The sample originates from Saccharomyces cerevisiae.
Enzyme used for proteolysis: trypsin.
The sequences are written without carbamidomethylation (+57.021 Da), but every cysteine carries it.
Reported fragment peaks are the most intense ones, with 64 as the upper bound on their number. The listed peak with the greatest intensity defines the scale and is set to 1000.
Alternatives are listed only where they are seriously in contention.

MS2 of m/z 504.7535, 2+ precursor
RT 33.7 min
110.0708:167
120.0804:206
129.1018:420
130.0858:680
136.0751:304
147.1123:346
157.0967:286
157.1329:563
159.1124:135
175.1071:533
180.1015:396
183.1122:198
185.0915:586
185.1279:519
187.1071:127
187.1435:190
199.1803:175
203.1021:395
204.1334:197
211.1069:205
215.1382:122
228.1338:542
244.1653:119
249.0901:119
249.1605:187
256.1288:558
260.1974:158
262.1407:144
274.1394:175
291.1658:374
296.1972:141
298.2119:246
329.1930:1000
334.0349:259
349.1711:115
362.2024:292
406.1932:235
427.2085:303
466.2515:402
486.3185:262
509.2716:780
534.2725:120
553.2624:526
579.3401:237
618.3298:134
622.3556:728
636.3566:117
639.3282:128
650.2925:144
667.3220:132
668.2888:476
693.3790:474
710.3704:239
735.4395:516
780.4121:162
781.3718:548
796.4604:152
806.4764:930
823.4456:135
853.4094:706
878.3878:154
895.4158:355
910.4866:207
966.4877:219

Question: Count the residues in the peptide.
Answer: 9 amino acid residues.

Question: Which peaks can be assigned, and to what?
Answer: 147.1123 (y1+); 262.1407 (y2+); 349.1711 (y3+); 406.1932 (y4+); 553.2624 (y5+); 668.2888 (y6+); 781.3718 (y7+); 895.4158 (y8+); 228.1338 (b2+); 129.1018 (y1-H2O+); 130.0858 (y1-NH3+); 878.3878 (y8-NH3+); 211.1069 (b2-NH3+); 120.0804 (immonium F)

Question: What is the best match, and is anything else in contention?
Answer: LNIDFGSDK
Confidence in the match: very strong, 99%
Another precursor seems to contribute: TTALIFASGK, 2+, precursor 504.79. Ions: 203.1021 (b2+); 204.1334 (y2+); 274.1394 (b3+); 291.1658 (y3+); 362.2024 (y4+); 509.2716 (y5+); 622.3556 (y6+); 735.4395 (y7+); 806.4764 (y8+)